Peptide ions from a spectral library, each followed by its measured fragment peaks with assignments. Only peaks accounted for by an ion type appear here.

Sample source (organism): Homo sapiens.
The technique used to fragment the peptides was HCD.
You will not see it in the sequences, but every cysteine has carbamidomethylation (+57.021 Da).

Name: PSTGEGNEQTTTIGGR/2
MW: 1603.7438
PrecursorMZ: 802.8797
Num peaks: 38
157.097 23 a2
159.077 8 internal-TG
167.082 18 b2-H2O
175.120 14 y1
185.092 26 b2
187.072 8 internal-GE
228.134 9 internal-IGG
232.141 10 y2
258.109 19 internal-EQ
268.130 35 b3-H2O
286.141 11 b3
288.119 10 internal-TGE
289.162 100 y3
343.161 7 b4
402.246 30 y4
444.210 12 a5
472.204 24 b5
503.294 35 y5
604.342 42 y6
626.244 7 b7-NH3
643.268 7 b7
701.834 13 y14-H2O++
705.390 54 y7
710.841 9 y14++
772.311 11 b8
793.875 23 p-H2O++
794.372 28 p-NH3++
816.424 10 y8-NH3
833.449 57 y8
900.372 7 b9
962.492 39 y9
1076.534 28 y10
1116.537 8 y11-NH3
1133.556 92 y11
1262.600 22 y12
1319.620 53 y13
1420.671 29 y14
1507.698 24 y15
P(correct): 99%

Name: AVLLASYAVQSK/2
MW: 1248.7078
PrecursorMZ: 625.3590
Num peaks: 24
101.071 10 Q immonium
129.102 29 y1-H2O
130.086 14 y1-NH3
136.075 35 Y immonium
143.118 82 a2
147.112 21 y1
171.112 100 b2
234.144 16 y2
284.196 85 b3
298.212 11 internal-LLA
322.137 22 internal-ASY
344.191 17 y3-H2O
345.177 20 y3-NH3
362.203 29 y3
393.174 19 internal-ASYA
397.281 8 b4
461.271 23 y4
532.307 21 y5
695.374 15 y6
782.401 45 y7
853.440 70 y8
966.524 28 y9
1079.608 11 y10
1080.610 12 y10 iso1
P(correct): 99%